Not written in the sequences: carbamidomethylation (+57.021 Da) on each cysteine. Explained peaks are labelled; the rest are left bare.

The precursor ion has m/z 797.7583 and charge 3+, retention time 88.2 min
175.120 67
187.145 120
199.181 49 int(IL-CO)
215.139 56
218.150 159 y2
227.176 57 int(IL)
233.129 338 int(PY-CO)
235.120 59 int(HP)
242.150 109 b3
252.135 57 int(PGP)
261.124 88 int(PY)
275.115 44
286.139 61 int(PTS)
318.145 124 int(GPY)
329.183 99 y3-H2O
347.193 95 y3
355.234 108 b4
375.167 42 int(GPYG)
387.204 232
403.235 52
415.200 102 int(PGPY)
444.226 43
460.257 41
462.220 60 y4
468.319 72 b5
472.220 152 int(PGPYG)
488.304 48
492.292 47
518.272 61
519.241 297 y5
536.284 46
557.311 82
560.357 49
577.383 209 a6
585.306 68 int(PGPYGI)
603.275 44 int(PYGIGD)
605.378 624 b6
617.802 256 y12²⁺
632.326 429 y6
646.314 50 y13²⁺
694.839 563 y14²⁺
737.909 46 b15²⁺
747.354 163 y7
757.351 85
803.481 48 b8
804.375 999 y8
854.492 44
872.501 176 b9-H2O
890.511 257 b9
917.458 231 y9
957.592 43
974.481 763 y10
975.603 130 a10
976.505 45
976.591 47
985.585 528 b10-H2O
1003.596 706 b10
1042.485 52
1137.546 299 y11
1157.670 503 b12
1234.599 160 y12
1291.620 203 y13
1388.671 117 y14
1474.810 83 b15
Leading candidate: AGILLHPTSLPGPYGIGDIGDEAK
P(correct): 99%
Modified residues: none
Elemental formula: C108H171N27O34
Calculated monoisotopic mass: 2390.2482 Da
Intensity explained: 88%
Bond coverage: 19 of 23
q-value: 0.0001

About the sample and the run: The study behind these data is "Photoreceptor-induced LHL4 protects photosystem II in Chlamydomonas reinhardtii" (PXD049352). The sample material stems from Chlamydomonas reinhardtii. Protease for the digest: trypsin. Spectra from Orbitrap Exploris 480.